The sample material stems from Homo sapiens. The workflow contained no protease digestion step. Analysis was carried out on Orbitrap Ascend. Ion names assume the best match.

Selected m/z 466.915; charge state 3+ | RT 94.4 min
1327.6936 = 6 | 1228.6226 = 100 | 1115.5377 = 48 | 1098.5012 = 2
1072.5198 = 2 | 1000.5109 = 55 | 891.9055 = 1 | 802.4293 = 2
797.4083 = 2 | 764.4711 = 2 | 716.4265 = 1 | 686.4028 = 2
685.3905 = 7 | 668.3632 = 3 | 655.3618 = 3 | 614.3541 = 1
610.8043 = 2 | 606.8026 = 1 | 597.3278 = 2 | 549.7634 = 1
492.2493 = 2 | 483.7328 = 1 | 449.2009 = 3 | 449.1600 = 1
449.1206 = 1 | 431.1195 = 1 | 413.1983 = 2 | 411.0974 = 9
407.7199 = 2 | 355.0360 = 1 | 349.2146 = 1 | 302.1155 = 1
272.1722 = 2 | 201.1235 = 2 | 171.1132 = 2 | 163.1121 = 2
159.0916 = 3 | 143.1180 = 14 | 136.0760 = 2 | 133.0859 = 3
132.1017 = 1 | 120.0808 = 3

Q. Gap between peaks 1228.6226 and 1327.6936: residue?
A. Measured gap 99.0710 versus residue mass 99.0684: a match to valine (V).

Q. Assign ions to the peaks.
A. 143.12 a2, 159.09 imm W, 171.11 b2, 272.17 y2, 302.12 DW internal, 407.72 y6 2+, 492.25 y7-NH3 2+, 549.76 y8-NH3 2+, 597.33 y4-NH3, 614.35 y4, 668.36 y5-NH3, 685.39 y5, 797.41 y6-NH3, 1000.51 y7, 1115.54 y8, 1228.62 y9, 1327.69 y10

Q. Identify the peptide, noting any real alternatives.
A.
  AVIDWEAWRPR (confidence 99%)

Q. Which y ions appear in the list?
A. y2, y4, y5, y6, y7, y8, y9 and y10.